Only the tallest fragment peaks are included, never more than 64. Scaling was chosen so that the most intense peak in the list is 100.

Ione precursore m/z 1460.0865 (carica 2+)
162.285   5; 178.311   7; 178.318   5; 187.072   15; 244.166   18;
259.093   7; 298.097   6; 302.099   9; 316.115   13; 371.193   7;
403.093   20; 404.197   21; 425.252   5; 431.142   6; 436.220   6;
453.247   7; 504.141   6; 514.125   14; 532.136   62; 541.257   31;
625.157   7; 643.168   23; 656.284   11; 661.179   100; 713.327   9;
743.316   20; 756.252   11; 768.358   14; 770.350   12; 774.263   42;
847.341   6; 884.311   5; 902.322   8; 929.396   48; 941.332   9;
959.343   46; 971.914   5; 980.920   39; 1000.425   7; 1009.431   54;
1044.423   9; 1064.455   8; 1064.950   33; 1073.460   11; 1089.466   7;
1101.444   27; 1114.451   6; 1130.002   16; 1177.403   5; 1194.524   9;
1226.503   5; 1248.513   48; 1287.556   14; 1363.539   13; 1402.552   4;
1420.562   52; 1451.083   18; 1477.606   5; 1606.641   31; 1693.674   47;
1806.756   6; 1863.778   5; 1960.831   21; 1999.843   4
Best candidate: C[+39.9949]SDGEELQGPGLSWGDFGDWSDHC[+57.0215]PK
Certainty: 0.70
Other candidates: anything else (0.30)
Neutral mass: 2918.158 Da
Assigned peaks: 661.179 (b6); 532.136 (b5); 1009.431 (y18++); 1420.562 (y12); 1248.513 (y10); 929.396 (y7); 1693.674 (y14); 959.343 (b9); 774.263 (b7); 980.920 (y17++); 1064.950 (y19-NH3++); 541.257 (y4); 1606.641 (y13); 1101.444 (y9); 643.168 (b6-H2O); 1960.831 (y17); 404.197 (y3); 403.093 (b4); 743.316 (y6); 1451.083 (parent-H2O++); 244.166 (y2); 1130.002 (y20++); 187.072 (int. GE); 1287.556 (y23++); 514.125 (b5-H2O); 316.115 (int. GEE); 1363.539 (y11); 756.252 (b7-H2O); 1073.460 (y19++); 656.284 (y5); 1194.524 (y21++); 302.099 (int. DGE); 1044.423 (y8); 941.332 (b9-H2O); 1064.455 (y19-H2O++); 902.322 (b8); 1000.425 (y18-H2O++); 371.193 (int. ELQ); 259.093 (int. EE); 298.097 (int. HC[+57.0215]); 504.141 (a5); 431.142 (int. DGEE); 1806.756 (y15); 847.341 (y14++); 884.311 (b8-H2O); 1226.503 (b12); 1863.778 (y16); 971.914 (y17-H2O++); 1999.843 (y18-H2O); 1402.552 (y12-H2O)

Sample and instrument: Material from Homo sapiens was analysed. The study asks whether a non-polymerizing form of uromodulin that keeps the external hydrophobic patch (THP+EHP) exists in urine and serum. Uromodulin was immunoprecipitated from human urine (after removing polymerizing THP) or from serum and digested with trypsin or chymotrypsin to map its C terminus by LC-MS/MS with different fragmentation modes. Experimental condition: method: Orbitrap Fusion Lumos, trypsin digest, EThcD. Digestion was done with trypsin. For these spectra the fragmentation method was HCD.